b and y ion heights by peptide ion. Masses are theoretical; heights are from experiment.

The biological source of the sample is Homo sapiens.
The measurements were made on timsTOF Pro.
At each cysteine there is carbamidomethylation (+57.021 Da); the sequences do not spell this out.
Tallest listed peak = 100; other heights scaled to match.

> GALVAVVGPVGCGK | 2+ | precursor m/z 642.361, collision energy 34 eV
617.308   100 y6, 667.414   80 b8, 610.392   72 b7, 943.503   69 y10
674.329   59 y7, 412.255   58 b5, 520.255   54 y5, 421.186   53 y4
341.218   46 b4, 242.150   44 b3, 872.466   41 y9, 773.397   41 y8
364.165   35 y3, 511.324   31 b6

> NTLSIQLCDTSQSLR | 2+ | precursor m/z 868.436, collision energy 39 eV
416.214   100 b4, 657.357   97 b6, 1407.690   97 y12, 590.326   91 y5
329.182   81 b3, 691.373   79 y6, 1045.498   73 b9, 966.431   58 y8
930.471   56 b8, 770.441   53 b7, 1448.669   53 b13, 1079.515   50 y9
1320.658   49 y11, 806.400   47 y7, 1207.574   42 y10, 1520.774   36 y13

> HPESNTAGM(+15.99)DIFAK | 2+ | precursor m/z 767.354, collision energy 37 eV
1396.641   100 y13, 478.302   99 y4, 666.284   60 b6, 868.423   57 y8
737.321   48 b7, 1387.595   40 b13, 1299.589   34 y12, 740.365   33 y6

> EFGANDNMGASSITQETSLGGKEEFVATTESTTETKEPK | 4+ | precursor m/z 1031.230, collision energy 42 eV
1235.613   100 y23++, 244.166   94 y2, 1436.651   88 b28++, 334.140   87 b3
405.177   84 b4, 1094.421   75 b11, 1227.540   74 b24++, 879.330   72 b8
1185.090   65 y22++, 748.290   64 b7, 1085.031   59 y20++, 634.247   56 b6
1020.521   45 y9, 1250.611   45 y11, 1558.262   44 y29++, 731.393   39 y6
602.351   22 y5, 832.441   8 y7, 1149.563   7 y10

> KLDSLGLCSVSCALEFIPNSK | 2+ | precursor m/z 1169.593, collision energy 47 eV
445.241   100 y4, 558.325   79 y5, 557.329   75 b5, 1073.566   72 b10
1633.792   68 b15, 834.436   54 y7, 1451.720   22 y13, 727.435   7 b7

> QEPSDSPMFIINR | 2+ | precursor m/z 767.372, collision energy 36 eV
1092.551   100 y9, 1405.678   56 y12, 515.330   52 y4, 355.161   50 b3
793.439   43 y6, 1276.635   40 y11, 1179.583   35 y10, 442.193   34 b4
644.252   31 b6, 890.492   23 y7, 977.524   23 y8

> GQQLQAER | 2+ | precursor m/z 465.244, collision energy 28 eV
375.199   100 y3, 314.146   95 b3, 744.400   61 y6, 304.162   54 y2
616.341   38 y5, 503.257   30 y4, 755.368   27 b7

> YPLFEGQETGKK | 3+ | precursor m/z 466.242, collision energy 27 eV
512.259   100 y9++, 562.320   84 y5, 374.203   62 y7++, 521.276   55 b4
617.327   53 y11++, 747.400   48 y7, 332.229   38 y3, 433.277   36 y4
1023.511   35 y9, 876.442   35 y8, 650.318   28 b5, 374.207   23 b3

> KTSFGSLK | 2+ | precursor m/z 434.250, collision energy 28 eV
739.398   100 y7, 608.304   65 b6, 551.319   60 y5, 721.388   43 b7
404.250   41 y4, 638.351   39 y6

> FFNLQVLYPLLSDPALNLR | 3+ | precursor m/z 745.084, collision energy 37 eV
885.479   100 y8, 683.420   86 y6, 749.398   62 b6, 604.854   43 y11++
586.367   42 y5, 295.144   37 b2, 515.330   37 y4, 998.563   35 y9
402.246   34 y3, 650.330   30 b5, 862.482   28 b7, 798.447   23 y7
1208.700   22 y11, 1371.763   21 y12, 1025.546   17 b8, 1111.647   5 y10

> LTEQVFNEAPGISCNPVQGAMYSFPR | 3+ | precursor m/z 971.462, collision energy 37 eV
626.811   100 y11++, 683.832   99 y12++, 928.435   79 y8, 506.272   78 y4
763.848   76 y13++, 940.943   76 y17++, 571.309   76 b5, 1056.493   69 y9
1032.500   69 b9, 718.377   66 b6, 472.240   63 b4, 419.240   60 y3
976.461   57 y18++, 800.376   56 y6, 1155.562   50 y10, 578.284   45 y10++
669.336   43 y5, 1252.614   42 y11, 871.413   41 y7, 1660.764   38 b15
1546.721   36 b14, 961.463   33 b8, 1299.658   30 b12, 1186.574   28 b11
1129.552   25 b10

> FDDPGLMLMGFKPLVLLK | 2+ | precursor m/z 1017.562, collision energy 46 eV
957.650   100 y8, 1020.453   100 b9, 682.486   92 y6, 645.288   74 b6
1014.671   71 y9, 1389.836   71 y12, 1258.796   48 y11, 889.412   47 b8
776.328   39 b7